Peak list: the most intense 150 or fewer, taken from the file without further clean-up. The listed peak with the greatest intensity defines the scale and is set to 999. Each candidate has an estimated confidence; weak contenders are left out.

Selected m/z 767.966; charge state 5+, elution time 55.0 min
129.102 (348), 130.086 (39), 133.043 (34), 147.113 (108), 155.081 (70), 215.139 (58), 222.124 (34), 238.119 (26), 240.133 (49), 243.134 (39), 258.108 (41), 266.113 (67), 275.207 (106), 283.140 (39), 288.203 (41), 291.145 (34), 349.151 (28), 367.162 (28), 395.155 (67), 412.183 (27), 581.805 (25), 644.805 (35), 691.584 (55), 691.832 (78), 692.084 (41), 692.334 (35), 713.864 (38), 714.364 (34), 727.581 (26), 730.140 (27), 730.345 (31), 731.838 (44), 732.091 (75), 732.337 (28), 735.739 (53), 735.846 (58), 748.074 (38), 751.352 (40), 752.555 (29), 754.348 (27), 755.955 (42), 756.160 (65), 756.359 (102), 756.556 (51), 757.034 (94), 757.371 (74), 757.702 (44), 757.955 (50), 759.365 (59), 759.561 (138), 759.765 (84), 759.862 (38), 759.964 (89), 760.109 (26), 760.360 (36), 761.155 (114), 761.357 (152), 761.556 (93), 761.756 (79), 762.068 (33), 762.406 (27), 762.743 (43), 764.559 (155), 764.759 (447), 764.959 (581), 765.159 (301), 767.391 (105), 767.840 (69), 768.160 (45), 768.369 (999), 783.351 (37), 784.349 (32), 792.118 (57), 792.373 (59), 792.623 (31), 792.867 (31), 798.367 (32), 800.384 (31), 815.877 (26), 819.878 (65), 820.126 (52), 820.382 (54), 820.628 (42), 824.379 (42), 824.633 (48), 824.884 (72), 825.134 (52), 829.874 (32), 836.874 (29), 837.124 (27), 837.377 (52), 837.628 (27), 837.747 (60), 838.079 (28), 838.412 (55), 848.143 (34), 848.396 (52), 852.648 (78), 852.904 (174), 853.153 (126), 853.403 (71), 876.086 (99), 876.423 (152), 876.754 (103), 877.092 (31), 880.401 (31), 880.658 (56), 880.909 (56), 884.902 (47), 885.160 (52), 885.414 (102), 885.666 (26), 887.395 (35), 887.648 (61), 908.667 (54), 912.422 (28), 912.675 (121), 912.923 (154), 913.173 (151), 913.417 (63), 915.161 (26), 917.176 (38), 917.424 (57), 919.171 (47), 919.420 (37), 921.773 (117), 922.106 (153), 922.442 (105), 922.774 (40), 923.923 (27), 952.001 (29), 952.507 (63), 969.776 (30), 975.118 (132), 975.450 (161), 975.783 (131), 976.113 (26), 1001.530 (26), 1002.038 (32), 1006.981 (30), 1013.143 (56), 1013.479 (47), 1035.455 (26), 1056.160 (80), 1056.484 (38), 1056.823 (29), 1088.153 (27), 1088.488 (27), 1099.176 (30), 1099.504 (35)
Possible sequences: {"(carb)-KQELEEIC(cam)HDLEARVEEEEERC(cam)QHLQAEKK": "90%"}
Modified residues: carbamylation on the N-terminus, carbamidomethylation on C8 and carbamidomethylation on C22; Elemental formula: C157H255N49O59S2; Calculated mass: 3834.7901 Da; Backbone bonds with an ion: 10 of 29; Organism: Homo sapiens
Fragment ions: p-NH3(5+)+2i (764.959) | p-NH3(5+)+i (764.759) | y1-H2O (129.102) | p-NH3(5+)+3i (765.159) | y23(3+)+i (975.450) | p-NH3(5+) (764.559) | y22(3+)+i (922.106) | y21(3+)+i (876.423) | y23(3+) (975.118) | y23(3+)+2i (975.783) | y22(3+) (921.773) | y1 (147.113) | y2 (275.207) | y22(3+)+2i (922.442) | y21(3+)+2i (876.754) | y21(3+) (876.086) | y18(3+) (757.034) | y18(3+)+i (757.371) | b13(2+) (819.878) | y20(3+) (837.747) | y20(3+)+2i (838.412) | b13(2+)+i (820.382) | y18(3+)+2i (757.702) | y22(3+)+3i (922.774) | y1-NH3 (130.086) | b2-NH3 (283.140) | y11(2+) (713.864) | b6-NH3 (783.351) | y11(2+)+i (714.364) | imm(C(cam)) (133.043) | b6-NH3+i (784.349) | b6 (800.384) | y21(3+)+3i (877.092) | y20(3+)+i (838.079) | b3-NH3 (412.183) | y23(3+)+3i (976.113)

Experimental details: Taxon: Homo sapiens. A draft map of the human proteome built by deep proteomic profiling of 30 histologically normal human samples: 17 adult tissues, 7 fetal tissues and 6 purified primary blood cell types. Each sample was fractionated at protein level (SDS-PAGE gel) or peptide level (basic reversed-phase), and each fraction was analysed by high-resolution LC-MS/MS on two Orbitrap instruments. Conditions of this sample: clinical group: histologically normal; time: fetal; material: testis; extract: basic reversed-phase peptide fractionation; method: basic reversed-phase fractionation, LTQ Orbitrap Elite; fraction: 08. The enzyme used for digestion was trypsin. Fragmentation technique: HCD.